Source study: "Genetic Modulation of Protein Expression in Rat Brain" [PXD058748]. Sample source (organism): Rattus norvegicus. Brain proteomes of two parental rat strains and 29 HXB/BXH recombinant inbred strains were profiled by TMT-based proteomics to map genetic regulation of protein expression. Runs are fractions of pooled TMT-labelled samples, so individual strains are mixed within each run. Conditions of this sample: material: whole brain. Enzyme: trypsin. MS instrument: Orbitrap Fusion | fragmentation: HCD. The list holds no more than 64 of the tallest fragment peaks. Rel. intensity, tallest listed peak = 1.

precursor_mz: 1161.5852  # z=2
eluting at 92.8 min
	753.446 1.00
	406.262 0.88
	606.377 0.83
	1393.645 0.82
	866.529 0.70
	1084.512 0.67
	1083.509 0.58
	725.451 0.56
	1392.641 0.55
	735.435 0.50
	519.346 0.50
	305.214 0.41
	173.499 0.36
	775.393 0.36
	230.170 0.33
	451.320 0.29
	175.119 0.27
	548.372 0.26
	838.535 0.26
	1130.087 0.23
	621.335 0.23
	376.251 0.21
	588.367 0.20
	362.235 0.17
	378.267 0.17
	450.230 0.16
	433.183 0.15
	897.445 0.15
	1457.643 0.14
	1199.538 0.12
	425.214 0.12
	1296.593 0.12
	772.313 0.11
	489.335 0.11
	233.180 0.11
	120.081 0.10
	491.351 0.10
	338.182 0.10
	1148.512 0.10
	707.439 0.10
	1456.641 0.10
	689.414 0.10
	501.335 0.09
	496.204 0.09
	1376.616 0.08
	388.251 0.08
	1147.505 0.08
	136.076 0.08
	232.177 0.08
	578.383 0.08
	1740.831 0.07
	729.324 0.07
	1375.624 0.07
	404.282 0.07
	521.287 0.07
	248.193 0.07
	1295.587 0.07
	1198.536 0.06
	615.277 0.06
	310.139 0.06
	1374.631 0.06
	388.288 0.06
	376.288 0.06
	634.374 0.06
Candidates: {"(+304.21)-TISFIPPDGEFELM(+15.99)SYR": "very strong, 99%"}
Modifications: a TMTpro tag on the N-terminus and oxidation on M14
Calculated mass: 2321.1574 Da
Bonds covered: 9 of 16
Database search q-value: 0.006
Observed mass: 2321.156 Da
Order not shown by the fragments: P6-D8, G9-M14
Ion assignments:
m/z 120.081: immonium F
m/z 136.076: immonium Y
m/z 175.119: y1
m/z 305.214: intact tag
m/z 310.139: PPD internal
m/z 338.182: y2
m/z 378.267: a1
m/z 406.262: b1
m/z 425.214: y3
m/z 491.351: a2
m/z 496.204: PPDGE internal
m/z 501.335: b2-H2O
m/z 519.346: b2
m/z 578.383: a3
m/z 588.367: b3-H2O
m/z 606.377: b3
m/z 621.335: y5-CH4SO
m/z 725.451: a4
m/z 735.435: b4-H2O
m/z 753.446: b4
m/z 838.535: a5
m/z 866.529: b5
m/z 897.445: y7-CH4SO
m/z 1083.509: y9-CH4SO
m/z 1084.512: y9-CH4SO 13C
m/z 1147.505: y9
m/z 1148.512: y9 13C
m/z 1198.536: y10-CH4SO
m/z 1295.587: y11-CH4SO
m/z 1392.641: y12-CH4SO
m/z 1393.645: y12-CH4SO 13C
m/z 1456.641: y12
m/z 1457.643: y12 13C